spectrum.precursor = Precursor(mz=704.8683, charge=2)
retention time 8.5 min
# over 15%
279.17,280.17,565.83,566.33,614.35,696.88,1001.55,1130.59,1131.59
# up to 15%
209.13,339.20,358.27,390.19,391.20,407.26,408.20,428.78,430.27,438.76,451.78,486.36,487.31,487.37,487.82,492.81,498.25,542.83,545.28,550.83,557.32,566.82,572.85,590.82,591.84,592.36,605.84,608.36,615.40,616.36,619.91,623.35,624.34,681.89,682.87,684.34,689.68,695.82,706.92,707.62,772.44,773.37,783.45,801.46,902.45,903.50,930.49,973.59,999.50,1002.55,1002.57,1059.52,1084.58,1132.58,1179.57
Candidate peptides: {"TKKKEGETVEPY": "secure"}
Mods: none
Backbone bonds with an ion: 9 of 11
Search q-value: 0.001
What each peak is:
- y2, 279.17
- y3, 408.20
- y5, 608.36
- y10, 1179.57
- b3, 358.27
- b4, 486.36
- b5, 615.40
- b7, 801.46
- b8, 902.45
- b8 2+, 451.78
- b9, 1001.55
- b10, 1130.59
- b10 2+, 565.83
- b11 2+, 614.35
- y3-H2O, 390.19
- y3-NH3, 391.20
- b7-H2O, 783.45
- a9, 973.59
- b9 M+1, 1002.55
- b10 M+1, 1131.59

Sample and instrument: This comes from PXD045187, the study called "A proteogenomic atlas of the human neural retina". The sample material stems from Homo sapiens. Sample details: material: neural retina; clinical group: healthy (no visual impairment). The digestion used chymotrypsin. Data acquired on timsTOF Pro 2. Fragment tolerance: 0.5 m/z.